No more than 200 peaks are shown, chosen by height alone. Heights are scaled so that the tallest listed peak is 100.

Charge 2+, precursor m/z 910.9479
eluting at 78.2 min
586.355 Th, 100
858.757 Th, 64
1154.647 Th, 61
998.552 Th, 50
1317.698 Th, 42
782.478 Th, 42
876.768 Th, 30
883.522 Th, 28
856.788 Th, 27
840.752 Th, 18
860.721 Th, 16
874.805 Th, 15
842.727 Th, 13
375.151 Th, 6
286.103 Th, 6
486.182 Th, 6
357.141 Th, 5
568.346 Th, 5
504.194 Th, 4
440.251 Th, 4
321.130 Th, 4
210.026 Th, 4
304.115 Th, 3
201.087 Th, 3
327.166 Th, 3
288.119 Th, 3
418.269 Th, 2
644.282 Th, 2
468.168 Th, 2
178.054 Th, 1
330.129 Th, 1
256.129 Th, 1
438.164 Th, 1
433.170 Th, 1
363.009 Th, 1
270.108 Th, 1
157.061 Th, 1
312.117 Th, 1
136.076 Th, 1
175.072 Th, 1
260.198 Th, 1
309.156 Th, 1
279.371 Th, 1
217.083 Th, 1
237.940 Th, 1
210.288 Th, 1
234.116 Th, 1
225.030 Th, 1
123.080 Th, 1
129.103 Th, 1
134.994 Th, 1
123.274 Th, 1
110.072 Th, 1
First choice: SSEAEYGVDTPVPASALK
P(correct): 0.99
Chemical formula: C79H125N19O30 | Precursor error: -1.5 ppm | Cleavages seen: 11 of 17 | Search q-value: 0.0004 | Source protein: Mitochondrial NADH:ubiquinone oxidoreductase 23 kDa subunit (CHLRE_14g617826v5, Q6QAY4) | Protein positions: 24-41 | Measured neutral mass: 1819.881 Da | Order not shown by the fragments: G7-V8, P11-V12, P13-A14, S15-A16, L17-K18
Annotation: y6 (586.355) | y12 (1154.647) | y10 (998.552) | y13 (1317.698) | y8 (782.478) | y9 (883.522) | b4 (375.151) | b3-H2O (286.103) | b5-H2O (486.182) | b4-H2O (357.141) | y6-H2O (568.346) | b5 (504.194) | int. PASAL (440.251) | b3 (304.115) | int. EA (201.087) | int. PASA (327.166) | int. SEA (288.119) | y4 (418.269) | int. EAE (330.129) | int. PAS (256.129) | int. SEA-H2O (270.108) | b2-H2O (157.061) | int. EAE-H2O (312.117) | immonium Y (136.076) | b2 (175.072) | y2 (260.198) | int. SE (217.083) | y1-H2O (129.103)

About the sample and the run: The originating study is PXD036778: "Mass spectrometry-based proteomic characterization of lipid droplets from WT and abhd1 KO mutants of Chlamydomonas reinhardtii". The sample originates from Chlamydomonas reinhardtii. Lipid droplets isolated by sucrose gradient flotation from French-press lysed N-starved cells, detergent and salt washed, trypsin digested, nanoLC-MS/MS on Q Exactive HF, label-free. Protease used: trypsin. MS used: Q Exactive HF.